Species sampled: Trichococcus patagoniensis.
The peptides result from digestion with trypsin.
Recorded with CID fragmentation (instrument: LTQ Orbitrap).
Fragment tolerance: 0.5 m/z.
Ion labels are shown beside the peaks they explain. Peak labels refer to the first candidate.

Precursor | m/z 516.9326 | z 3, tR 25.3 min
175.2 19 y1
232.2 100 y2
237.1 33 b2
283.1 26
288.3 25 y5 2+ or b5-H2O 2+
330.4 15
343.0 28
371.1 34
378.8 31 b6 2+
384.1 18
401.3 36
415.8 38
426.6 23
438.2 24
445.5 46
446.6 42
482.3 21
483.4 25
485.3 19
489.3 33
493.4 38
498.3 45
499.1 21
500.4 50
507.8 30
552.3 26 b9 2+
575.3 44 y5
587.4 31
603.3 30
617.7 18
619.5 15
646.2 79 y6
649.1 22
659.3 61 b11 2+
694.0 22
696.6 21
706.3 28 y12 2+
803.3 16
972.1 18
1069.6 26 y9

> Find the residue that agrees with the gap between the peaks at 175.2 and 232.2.
The match is glycine (G): gap 57.0, residue mass 57.0.

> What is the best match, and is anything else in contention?
HVDKIYFAEVDGR, probability 99%

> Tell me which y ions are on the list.
y1, y2, y5, y6, y9 and y12.

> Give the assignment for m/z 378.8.
The ion at m/z 378.8 is b6 2+, corresponding to the first 6 residues (HVDKIY), charge 2+.

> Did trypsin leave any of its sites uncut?
Cleavage did not occur after K4; the total is 1.

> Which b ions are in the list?
b2, b6, b9 and b11.